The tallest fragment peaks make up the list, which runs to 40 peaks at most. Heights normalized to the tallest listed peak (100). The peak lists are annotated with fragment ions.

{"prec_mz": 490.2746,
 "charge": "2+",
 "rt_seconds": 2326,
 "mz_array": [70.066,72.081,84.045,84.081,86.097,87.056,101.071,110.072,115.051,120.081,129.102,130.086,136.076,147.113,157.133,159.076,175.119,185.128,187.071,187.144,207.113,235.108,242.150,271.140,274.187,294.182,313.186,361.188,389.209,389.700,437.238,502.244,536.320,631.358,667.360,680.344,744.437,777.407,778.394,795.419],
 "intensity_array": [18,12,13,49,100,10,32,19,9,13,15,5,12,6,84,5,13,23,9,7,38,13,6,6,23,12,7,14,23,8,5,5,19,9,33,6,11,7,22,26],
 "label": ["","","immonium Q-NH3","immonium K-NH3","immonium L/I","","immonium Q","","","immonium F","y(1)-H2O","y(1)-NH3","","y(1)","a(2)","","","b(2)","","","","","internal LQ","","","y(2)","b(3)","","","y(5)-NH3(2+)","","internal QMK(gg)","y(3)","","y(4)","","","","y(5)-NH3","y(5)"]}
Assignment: ALQMK(gg)FK, almost certain, 99%
Calculated mass: 978.5321 Da; Matched intensity: 64%; Cleavages seen: 5 of 6; Source protein: C3H1-type domain-containing protein (Zc3h7a, Q3UBH9); Species: Mus musculus

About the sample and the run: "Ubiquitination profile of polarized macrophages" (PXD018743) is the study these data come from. Species: Mus musculus. The protein sample was treated with trypsin for digestion. Fragmentation: HCD; instrument: Q Exactive.